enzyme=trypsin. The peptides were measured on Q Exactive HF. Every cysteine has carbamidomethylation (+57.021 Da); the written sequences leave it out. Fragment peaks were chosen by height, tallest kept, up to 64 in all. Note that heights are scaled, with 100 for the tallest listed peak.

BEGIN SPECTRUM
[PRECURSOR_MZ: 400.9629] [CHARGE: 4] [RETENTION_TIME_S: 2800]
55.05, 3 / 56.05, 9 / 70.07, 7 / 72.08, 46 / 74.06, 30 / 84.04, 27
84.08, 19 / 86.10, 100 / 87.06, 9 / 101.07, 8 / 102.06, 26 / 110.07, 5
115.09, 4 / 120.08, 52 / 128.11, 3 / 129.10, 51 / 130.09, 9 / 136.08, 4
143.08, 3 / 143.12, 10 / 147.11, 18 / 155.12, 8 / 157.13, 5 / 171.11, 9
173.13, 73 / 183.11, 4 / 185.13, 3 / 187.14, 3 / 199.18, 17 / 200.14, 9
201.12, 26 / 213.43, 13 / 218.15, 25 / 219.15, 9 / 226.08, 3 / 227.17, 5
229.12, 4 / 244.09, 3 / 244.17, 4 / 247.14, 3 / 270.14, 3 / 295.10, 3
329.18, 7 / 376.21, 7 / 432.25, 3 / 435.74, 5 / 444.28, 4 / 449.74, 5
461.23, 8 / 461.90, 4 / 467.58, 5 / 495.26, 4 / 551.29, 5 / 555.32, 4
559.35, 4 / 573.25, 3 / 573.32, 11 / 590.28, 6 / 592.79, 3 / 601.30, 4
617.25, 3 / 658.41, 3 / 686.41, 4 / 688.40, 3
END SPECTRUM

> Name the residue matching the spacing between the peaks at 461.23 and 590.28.
A gap of 129.05 fits glutamate (E), residue mass 129.04.

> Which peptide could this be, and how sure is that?
TVAKVDHFLENEAK
Reliability: firm

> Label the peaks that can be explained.
immonium V (72.08), y(1)(2+) (74.06), immonium E-H2O (84.04), immonium K-NH3 (84.08), immonium L/I (86.10), immonium N (87.06), immonium E (102.06), immonium H (110.07), immonium F (120.08), y(1)-H2O (129.10), y(1)-NH3 (130.09), int(VA-CO) (143.12), y(1) (147.11), int(VA) (171.11), a(2) (173.13), b(2)-H2O (183.11), y(2)-H2O (200.14), b(2) (201.12), y(2) (218.15), int(EN-H2O) (226.08), int(EN) (244.09), a(3) (244.17), y(3)-H2O (329.18), b(7)(2+) (376.21), b(8)(2+) (449.74), y(4) (461.23), b(12)(3+) (461.90), y(12)(3+) (467.58), y(5)-NH3 (573.25), y(5) (590.28), y(10)-NH3(2+) (592.79), y(10)(2+) (601.30)

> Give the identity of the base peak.
mz=86.10; ion=immonium L/I; description=the immonium ion of leucine or isoleucine

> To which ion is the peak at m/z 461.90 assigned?
The signal at m/z 461.90 is annotated b(12)(3+): the first 12 residues (TVAKVDHFLENE), charge 3+.

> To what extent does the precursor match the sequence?
From the calculated m/z, 400.9637, an error of -2.0 ppm follows.

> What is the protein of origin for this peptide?
6-phosphogluconate dehydrogenase, decarboxylating (CNAG_07561, J9VI11), residues 37 to 50 (other genes whose proteins hold it: 1).